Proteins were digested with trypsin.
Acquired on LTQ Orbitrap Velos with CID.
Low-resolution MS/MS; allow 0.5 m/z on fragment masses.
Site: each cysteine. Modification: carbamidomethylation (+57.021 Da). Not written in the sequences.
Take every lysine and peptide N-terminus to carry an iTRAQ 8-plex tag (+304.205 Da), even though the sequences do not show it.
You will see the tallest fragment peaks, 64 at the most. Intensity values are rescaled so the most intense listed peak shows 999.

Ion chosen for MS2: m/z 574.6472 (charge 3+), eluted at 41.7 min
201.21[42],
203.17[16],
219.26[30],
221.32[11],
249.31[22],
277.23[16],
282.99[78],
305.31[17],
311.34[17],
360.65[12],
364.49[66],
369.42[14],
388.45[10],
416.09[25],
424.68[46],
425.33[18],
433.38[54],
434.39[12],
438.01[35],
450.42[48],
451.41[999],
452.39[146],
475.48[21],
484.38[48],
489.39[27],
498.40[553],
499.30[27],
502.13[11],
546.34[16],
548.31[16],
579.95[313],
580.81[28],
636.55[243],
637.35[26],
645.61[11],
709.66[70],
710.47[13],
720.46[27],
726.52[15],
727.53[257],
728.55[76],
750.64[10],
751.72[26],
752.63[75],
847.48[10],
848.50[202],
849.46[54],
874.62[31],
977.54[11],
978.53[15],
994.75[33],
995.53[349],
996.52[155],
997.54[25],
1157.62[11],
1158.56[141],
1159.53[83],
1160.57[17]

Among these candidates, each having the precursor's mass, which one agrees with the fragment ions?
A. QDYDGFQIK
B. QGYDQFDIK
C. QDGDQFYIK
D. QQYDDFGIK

Answer: C (QDGDQFYIK).

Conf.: very strong
Peak annotations: 282.99 [y2(2+)] | 364.49 [y3(2+)] | 424.68 [b5(2+)] | 438.01 [y4(2+)] | 451.41 [y1] | 452.39 [y1 iso1] | 489.39 [b6-H2O(2+)] | 498.40 [b6(2+)] | 579.95 [b7(2+)] | 636.55 [b8(2+) or y8-H2O(2+)] | 720.46 [b4] | 727.53 [y3] | 728.55 [y3 iso1] | 848.50 [b5] | 849.46 [b5 iso1] | 874.62 [y4] | 995.53 [b6] | 996.52 [b6 iso1] | 1158.56 [b7] | 1159.53 [b7 iso1]